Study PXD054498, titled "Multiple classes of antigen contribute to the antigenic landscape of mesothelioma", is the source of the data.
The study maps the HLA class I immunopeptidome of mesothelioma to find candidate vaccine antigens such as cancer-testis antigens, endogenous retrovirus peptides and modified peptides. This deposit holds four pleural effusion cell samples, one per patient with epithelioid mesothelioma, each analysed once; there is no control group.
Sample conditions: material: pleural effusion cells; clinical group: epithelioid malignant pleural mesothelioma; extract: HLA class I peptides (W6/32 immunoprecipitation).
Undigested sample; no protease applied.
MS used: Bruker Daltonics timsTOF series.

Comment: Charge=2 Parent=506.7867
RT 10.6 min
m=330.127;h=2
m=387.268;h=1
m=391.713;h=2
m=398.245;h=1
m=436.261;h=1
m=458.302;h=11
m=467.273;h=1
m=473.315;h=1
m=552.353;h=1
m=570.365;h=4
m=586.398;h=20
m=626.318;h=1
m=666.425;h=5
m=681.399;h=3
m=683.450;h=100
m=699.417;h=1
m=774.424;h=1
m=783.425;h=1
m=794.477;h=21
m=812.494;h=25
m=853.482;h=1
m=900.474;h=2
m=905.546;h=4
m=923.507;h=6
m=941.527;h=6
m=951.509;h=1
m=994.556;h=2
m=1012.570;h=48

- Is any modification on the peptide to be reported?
  No.

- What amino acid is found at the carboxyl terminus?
  Leucine or isoleucine, i.e. L/I.

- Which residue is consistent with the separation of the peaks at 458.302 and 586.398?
  They sit 128.096 apart, and that matches lysine (K) (residue mass 128.095).

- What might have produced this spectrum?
  AEEPKARVL [near certain, 99%]

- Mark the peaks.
  b3+ (330.13); y3+ (387.27); b7++ (391.71); y4+ (458.30); int(PKARV) (552.35); y5+ (586.40); b6+ (626.32); y6-NH3+ (666.43); y6+ (683.45); y7-H2O+ (794.48); y7+ (812.49); y8-H2O+ (923.51); y8+ (941.53); prec+ (1012.57)

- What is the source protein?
  M-phase inducer phosphatase 2 (CDC25B, P30305), residues 363 to 371.